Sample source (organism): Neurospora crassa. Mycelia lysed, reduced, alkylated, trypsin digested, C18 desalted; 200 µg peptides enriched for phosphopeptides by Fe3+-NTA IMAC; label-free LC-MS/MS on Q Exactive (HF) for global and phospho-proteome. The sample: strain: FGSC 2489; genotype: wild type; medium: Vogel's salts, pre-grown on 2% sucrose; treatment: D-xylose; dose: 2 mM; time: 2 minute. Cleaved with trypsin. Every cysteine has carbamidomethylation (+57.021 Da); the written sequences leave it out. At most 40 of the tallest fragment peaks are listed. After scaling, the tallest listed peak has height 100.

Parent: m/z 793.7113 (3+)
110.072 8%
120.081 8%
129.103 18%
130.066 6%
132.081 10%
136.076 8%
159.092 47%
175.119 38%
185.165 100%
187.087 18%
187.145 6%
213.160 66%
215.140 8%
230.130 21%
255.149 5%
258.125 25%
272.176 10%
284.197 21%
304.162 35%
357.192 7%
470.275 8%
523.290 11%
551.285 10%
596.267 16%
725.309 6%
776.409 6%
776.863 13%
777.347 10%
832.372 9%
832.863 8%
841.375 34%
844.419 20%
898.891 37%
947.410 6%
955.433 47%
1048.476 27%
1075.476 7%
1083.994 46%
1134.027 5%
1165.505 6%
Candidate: IVAWLDENQQATREEYEER (confidence 0.99)
Monoisotopic mass: 2378.1139 Da; Backbone bonds with an ion: 10 of 18; Neutral mass: 2378.112 Da; Order not shown by the fragments: I1-V2, N8-E14, Y16-E17
Matched peaks:
110.072 8% (?)
120.081 8% (?)
129.103 18% (?)
130.066 6% (?)
132.081 10% (?)
136.076 8% (Imm-Y)
159.092 47% (Imm-W)
175.119 38% (y1)
185.165 100% (a2)
187.087 18% (?)
187.145 6% (?)
213.160 66% (b2)
215.140 8% (?)
230.130 21% (internal AW-CO)
255.149 5% (?)
258.125 25% (internal AW)
272.176 10% (?)
284.197 21% (b3)
304.162 35% (y2)
357.192 7% (internal VAW)
470.275 8% (b4)
523.290 11% (?)
551.285 10% (?)
596.267 16% (y4)
725.309 6% (y5)
776.409 6% (?)
776.863 13% (y12^2)
777.347 10% (?)
832.372 9% (y13-H2O^2)
832.863 8% (y13-NH3^2)
841.375 34% (y13^2)
844.419 20% (?)
898.891 37% (y14^2)
947.410 6% (?)
955.433 47% (y15^2)
1048.476 27% (y16^2)
1075.476 7% (y17-NH3^2)
1083.994 46% (y17^2)
1134.027 5% (?)
1165.505 6% (y9-NH3)